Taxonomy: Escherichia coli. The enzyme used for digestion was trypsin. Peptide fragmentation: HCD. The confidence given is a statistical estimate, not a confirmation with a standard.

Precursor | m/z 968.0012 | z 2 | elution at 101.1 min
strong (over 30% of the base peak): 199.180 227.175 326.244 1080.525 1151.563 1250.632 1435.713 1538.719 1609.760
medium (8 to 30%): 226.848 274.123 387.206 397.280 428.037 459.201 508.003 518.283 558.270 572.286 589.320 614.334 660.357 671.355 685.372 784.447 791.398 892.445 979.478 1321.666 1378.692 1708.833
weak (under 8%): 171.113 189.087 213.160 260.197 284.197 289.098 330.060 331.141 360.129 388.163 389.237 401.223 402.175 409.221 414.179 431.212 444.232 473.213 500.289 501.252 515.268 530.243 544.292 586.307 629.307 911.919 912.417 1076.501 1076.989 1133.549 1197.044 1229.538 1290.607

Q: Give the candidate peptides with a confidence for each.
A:
- IIVACGGAVATSTMAAEEIK	secure

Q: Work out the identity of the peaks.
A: int(VA) at 171.113, int(TS) at 189.087, a2+ at 199.180, int(IV) at 213.160, b2+ at 227.175, y2+ at 260.197, int(VAC) at 274.123, int(IVA) at 284.197, int(ACGG) at 289.098, b3+ at 326.244, int(VACG) at 331.141, int(IVAC) at 387.206, y3+ at 389.237, b4+ at 397.280, b5+ at 500.289, y4-NH3+ at 501.252, y4+ at 518.283, y5+ at 589.320, b7+ at 614.334, y6+ at 660.357, b8+ at 685.372, y7+ at 791.398, y8+ at 892.445, y9+ at 979.478, y10+ at 1080.525, y11-H2O+ at 1133.549, y11+ at 1151.563, y12+ at 1250.632, y13+ at 1321.666, y14+ at 1378.692, y15+ at 1435.713, y16+ at 1538.719, y17+ at 1609.760, y18+ at 1708.833

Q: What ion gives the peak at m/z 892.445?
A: The annotation at m/z 892.445 is y8+, which stands for the last 8 residues (TMAAEEIK), charge 1+.